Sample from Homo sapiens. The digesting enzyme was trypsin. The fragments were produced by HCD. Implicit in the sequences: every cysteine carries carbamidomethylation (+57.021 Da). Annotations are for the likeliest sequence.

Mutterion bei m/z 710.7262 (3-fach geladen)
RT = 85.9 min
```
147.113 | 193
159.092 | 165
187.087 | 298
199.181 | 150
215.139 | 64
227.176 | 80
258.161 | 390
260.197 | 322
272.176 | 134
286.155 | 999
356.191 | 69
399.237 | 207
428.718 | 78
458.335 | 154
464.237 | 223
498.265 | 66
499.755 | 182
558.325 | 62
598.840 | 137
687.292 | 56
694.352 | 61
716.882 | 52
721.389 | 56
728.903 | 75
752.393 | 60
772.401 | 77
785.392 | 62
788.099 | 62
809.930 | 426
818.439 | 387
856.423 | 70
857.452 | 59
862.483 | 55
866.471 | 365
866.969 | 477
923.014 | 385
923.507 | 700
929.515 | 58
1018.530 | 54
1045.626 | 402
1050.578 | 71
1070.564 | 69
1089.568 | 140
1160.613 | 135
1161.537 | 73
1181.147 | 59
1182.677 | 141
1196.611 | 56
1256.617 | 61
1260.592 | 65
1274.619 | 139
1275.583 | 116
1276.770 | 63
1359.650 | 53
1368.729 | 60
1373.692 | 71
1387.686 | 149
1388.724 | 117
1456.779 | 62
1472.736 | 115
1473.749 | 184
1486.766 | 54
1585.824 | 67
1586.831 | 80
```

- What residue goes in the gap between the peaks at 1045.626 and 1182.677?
  The two peaks differ by 137.051; this matches histidine (H), residue mass 137.059.

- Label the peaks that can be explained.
  y1 +K 147.113; y2 +L 260.197; y4 +VV 458.335; y9 1045.626; y10 +H 1182.677; y14^2 809.930; y15^2 +I 866.471; y16^2 +I 923.014; b2 +VW 286.155; b3 +I 399.237; y15-H2O^2 857.452; a2 258.161; int(II-CO) 199.181; int(II) 227.176; imm. W 159.092; y15^2 13C 866.969

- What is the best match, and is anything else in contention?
  VWIIYSADHPLYVDVVLK, 99%

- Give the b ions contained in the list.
  b2 and b3.